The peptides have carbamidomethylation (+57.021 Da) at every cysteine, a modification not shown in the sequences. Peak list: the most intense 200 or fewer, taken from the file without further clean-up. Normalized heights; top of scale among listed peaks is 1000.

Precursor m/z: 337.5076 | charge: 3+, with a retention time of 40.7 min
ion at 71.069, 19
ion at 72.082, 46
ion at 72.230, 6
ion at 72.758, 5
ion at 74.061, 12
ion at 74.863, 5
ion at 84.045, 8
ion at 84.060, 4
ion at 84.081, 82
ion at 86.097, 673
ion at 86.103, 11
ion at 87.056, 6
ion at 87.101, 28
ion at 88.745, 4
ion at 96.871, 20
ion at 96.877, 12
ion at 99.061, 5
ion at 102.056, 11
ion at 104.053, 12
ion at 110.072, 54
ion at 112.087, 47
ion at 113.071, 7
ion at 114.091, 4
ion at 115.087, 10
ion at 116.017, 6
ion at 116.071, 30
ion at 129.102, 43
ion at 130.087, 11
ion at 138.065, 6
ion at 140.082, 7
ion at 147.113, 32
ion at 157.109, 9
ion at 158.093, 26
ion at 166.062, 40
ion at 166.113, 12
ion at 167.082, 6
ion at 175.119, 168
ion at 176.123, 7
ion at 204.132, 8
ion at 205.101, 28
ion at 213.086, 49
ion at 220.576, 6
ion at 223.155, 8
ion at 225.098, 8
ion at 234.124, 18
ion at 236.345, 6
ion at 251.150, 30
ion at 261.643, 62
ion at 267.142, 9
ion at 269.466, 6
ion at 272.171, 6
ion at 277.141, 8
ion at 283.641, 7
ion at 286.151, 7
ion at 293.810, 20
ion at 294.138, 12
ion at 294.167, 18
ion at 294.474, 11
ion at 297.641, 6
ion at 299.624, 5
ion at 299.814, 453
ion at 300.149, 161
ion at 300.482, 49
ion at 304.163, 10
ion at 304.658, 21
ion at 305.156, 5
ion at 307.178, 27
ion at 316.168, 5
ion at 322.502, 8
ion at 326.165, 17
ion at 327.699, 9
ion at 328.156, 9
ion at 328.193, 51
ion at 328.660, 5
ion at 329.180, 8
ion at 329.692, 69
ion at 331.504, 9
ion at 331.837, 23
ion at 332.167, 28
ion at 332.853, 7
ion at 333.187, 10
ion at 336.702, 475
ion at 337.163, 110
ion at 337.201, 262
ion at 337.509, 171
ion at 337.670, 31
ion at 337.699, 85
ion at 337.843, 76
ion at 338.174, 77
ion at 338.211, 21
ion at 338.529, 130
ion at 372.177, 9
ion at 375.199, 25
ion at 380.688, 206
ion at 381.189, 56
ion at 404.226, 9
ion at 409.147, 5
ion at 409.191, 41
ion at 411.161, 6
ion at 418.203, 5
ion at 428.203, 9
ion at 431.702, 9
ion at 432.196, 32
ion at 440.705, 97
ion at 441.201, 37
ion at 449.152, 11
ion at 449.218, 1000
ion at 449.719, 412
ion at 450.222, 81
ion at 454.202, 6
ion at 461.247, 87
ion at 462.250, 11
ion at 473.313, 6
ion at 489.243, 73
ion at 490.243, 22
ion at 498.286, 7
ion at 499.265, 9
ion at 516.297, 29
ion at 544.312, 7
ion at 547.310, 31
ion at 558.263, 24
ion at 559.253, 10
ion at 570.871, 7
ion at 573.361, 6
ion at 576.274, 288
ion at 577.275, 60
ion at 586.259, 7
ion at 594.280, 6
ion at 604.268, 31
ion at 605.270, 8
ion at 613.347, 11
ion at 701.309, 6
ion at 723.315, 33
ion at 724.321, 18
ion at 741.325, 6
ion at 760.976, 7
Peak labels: 175.119 = y1 +R, 304.163 = y2 +E, 375.199 = y3 +A, 489.243 = y4 +N, 604.268 = y5 +D, 380.688 = y6^2 +R, 449.218 = y7^2 +H, 299.814 = y7^3, 251.150 = b2 +IH, 204.132 = b3^2 +R, 261.643 = b4^2 +D, 157.109 = y1-18, 158.093 = y1-17, 286.151 = y2-18, 586.259 = y5-18, 372.177 = y6-17^2, 440.705 = y7-17^2, 223.155 = a2, 331.504 = parent-18^3, 331.837 = parent-17^3, 337.509 = parent^3, 294.167 = int. HR, 409.191 = int. HRD, 84.045 = imm(E-18), 86.097 = imm(L/I), 87.056 = imm(N), 102.056 = imm(E), 110.072 = imm(H), 112.087 = imm(R-17), 87.101 = imm(L/I) 13C, 176.123 = y1 13C, 300.149 = y7^3 13C, 300.482 = y7^3 13C2, 337.843 = parent^3 13C, 338.174 = parent^3 13C2, 381.189 = y6^2 13C, 449.719 = y7^2 13C, 450.222 = y7^2 13C2, 490.243 = y4 13C, 605.270 = y5 13C
Rank 1: IHRDNAER (0.90)
Chemical formula: C40H67N17O14; Matched intensity: 60%; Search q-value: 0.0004; Precursor neutral mass: 1009.501 Da

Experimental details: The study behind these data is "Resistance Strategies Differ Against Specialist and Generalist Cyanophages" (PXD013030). For digestion, trypsin was used. The instrument in this experiment was Q Exactive; ions were fragmented by HCD.